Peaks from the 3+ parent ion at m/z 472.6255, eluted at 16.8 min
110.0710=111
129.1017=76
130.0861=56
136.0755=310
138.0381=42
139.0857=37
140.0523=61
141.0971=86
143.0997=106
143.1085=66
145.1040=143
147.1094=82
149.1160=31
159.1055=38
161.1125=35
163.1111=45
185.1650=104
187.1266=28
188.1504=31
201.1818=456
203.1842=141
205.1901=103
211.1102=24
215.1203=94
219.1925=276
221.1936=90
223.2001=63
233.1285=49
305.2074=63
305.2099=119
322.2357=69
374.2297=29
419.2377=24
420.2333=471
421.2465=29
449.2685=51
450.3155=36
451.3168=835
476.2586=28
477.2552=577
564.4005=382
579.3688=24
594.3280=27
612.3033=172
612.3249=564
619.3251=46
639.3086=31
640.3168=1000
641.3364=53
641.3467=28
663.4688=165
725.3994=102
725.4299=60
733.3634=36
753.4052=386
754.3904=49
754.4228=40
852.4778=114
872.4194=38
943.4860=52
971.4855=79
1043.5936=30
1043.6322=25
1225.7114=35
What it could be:
1. (+304.21)-N(+0.98)GYIVIK(+304.21) - secure, 99%
Elemental formula: C52[13C]14H110N14[15N]2O17; Calculated mass: 1414.8645 Da; Error: -7.0 ppm; Bonds covered: 6 of 6; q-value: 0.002; Precursor neutral mass: 1414.855 Da; Residues the ladder does not order: none
Fragment ions:
136.0755: Imm-Y
305.2099: cleaved tag
420.2333: b1
449.2685: a2
451.3168: y1
477.2552: b2
564.4005: y2
612.3249: a3
640.3168: b3
663.4688: y3
753.4052: b4
852.4778: b5

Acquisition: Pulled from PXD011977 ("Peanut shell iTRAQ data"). organism=Arachis hypogaea. Sample conditions: run type: fraction series; material: shell; extract: high-pH reversed-phase peptide fraction; itraq channels: mixed treatment conditions. The peptides come from proteins digested with trypsin. Tandem mass spectra were obtained on TripleTOF 5600.